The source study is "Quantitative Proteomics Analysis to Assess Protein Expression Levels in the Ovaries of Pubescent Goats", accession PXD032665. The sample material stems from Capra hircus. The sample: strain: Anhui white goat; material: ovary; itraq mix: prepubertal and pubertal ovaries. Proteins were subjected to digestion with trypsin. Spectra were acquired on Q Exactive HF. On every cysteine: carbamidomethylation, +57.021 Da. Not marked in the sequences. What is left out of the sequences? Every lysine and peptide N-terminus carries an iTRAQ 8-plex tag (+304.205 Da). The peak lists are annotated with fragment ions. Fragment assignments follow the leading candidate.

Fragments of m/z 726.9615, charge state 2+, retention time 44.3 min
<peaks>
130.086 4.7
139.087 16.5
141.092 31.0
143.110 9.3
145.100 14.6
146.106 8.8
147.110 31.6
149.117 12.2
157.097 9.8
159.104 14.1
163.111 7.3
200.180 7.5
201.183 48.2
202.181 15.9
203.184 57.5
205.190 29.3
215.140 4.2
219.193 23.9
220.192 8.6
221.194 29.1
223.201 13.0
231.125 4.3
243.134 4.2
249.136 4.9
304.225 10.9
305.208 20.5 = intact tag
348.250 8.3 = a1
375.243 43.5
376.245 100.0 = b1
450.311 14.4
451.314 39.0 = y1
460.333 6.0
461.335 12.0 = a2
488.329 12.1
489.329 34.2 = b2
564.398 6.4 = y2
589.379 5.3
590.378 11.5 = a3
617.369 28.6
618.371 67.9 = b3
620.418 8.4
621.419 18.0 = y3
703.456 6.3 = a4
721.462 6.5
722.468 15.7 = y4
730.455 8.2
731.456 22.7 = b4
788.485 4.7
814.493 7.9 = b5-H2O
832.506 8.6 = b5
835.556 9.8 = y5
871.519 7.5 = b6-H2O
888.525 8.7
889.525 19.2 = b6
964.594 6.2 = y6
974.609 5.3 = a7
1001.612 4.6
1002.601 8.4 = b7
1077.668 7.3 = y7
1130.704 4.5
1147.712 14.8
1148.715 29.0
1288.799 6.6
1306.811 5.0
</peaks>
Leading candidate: ALELTGLK (prob. 0.99)
PTMs: only the fixed ones | Formula: C52[13C]14H117N15[15N]2O18 | Mass error: -6.1 ppm | Explained intensity: 41% | Cleavages seen: 7 of 7 | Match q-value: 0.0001 | Neutral mass: 1451.908 Da | Stretches of unproven order: none